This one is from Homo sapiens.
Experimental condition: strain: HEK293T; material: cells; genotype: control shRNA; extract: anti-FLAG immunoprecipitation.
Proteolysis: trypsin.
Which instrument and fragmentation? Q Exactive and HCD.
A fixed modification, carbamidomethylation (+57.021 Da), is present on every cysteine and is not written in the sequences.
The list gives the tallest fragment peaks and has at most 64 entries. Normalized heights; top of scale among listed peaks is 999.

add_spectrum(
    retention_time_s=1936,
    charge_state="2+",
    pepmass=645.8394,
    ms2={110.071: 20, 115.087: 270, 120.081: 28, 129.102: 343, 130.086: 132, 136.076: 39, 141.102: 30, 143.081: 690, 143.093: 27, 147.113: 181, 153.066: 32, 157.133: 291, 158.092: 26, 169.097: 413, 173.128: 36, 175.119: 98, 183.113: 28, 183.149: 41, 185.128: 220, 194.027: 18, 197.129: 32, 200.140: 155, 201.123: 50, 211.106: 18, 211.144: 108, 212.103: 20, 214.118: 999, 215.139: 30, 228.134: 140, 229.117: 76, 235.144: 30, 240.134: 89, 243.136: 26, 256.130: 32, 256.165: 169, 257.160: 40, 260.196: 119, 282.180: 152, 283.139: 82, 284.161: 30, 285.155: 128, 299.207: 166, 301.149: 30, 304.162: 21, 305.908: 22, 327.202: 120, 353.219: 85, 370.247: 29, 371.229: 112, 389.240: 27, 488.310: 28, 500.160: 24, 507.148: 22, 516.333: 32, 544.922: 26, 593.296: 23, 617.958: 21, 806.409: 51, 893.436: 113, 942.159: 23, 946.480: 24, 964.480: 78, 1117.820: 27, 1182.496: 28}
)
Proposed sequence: AAALASGCTVEIK (99%)
Chemical formula: C54H95N15O19S; Monoisotopic mass: 1289.6649 Da; Error: -0.5 ppm; Share of listed intensity explained: 66%; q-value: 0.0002; Protein match: Xaa-Arg dipeptidase (PM20D2, Q8IYS1); Residues: 296-308; Precursor neutral mass: 1289.664 Da; Order not fixed by the main ion series: G7-T9
Ions assigned: 115.087 is a_2, 129.102 is y_1-H2O, 130.086 is y_1-NH3, 143.081 is b_2, 147.113 is y_1, 157.133 is internal AL-CO, 173.128 is internal TV-CO, 183.113 is internal TV-H2O, 185.128 is internal AL, 201.123 is internal TV, 211.106 is internal VE-H2O, 214.118 is b_3, 215.139 is internal EI-CO, 229.117 is internal VE, 243.136 is internal EI, 256.165 is internal AAL, 260.196 is y_2, 299.207 is a_4, 327.202 is b_4, 371.229 is y_3-H2O, 389.240 is y_3, 488.310 is y_4, 806.409 is y_7, 893.436 is y_8, 964.480 is y_9